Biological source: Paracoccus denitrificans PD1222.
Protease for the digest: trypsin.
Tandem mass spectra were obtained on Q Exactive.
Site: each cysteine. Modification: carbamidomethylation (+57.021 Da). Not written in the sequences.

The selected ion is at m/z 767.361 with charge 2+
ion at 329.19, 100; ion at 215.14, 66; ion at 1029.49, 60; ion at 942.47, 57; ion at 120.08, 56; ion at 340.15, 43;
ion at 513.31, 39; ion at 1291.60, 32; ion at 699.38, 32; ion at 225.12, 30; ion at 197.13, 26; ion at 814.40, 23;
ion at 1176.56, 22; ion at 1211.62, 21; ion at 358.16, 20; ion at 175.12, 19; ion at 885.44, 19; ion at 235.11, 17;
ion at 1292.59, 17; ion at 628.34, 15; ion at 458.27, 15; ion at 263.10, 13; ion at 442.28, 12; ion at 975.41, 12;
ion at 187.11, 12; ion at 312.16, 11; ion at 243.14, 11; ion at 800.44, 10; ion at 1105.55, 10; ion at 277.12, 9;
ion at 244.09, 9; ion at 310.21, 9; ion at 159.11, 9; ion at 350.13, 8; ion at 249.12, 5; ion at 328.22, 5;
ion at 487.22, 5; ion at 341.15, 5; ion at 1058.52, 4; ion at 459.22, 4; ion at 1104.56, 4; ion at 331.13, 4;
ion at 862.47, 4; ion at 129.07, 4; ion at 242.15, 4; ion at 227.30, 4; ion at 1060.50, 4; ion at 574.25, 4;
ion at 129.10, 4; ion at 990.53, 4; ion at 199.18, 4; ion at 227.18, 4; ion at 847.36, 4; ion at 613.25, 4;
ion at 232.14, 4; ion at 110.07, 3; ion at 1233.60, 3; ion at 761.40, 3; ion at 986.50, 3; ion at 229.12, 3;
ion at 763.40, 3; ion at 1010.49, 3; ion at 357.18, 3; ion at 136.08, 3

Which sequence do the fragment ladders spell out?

The precursor at m/z 767.361 with charge 2+ has a neutral mass of 1532.707 Da.

y series read C-terminus first; origin at water plus a proton (19.018):
y1 175.12: +156.10 = R
y2 232.14: +57.02 = G
y3 329.19: +97.05 = P
y4 442.28: +113.09 = L/I
y5 513.31: +71.03 = A
y6 628.34: +115.03 = D
y7 699.38: +71.04 = A
y8 814.40: +115.02 = D
y9 885.44: +71.04 = A
y10 942.47: +57.03 = G
y11 1029.49: +87.02 = S
y12 1176.56: +147.07 = F
y13 1291.60: +115.04 = D
MH+ minus the last y ion: 242.11 = possibly E + L/I, or N + Q

For the b series, read from the N-terminus and start from a proton (1.007):
b2 243.14: +242.13 = possibly E + L/I, or K + N
b3 358.16: +115.02 = D

From these steps alone: {242.13}DFSGADADALPGR. Any L could be I.

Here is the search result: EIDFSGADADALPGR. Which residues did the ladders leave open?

- EI: calculated 242.127, observed 242.13
Its calculated mass is 1532.711 Da, and the precursor gives 1532.707.

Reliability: 99%
Interpreted peaks: y1 = 175.12; y2 = 232.14; y3 = 329.19; y4 = 442.28; y5 = 513.31; y6 = 628.34; y7 = 699.38; y8 = 814.40; y9 = 885.44; y10 = 942.47; y11 = 1029.49; y12 = 1176.56; y13 = 1291.60; b2 = 243.14; b3 = 358.16; y3-17 = 312.16; b2-18 = 225.12; b3-18 = 340.15; b4-18 = 487.22; b5-18 = 574.25; a2 = 215.14; internal-GA = 129.07; internal-ID = 229.12; internal-FS = 235.11; internal-GAD = 244.09; internal-DF = 263.10; internal-SGAD = 331.13; internal-DFS = 350.13; imm. F = 120.08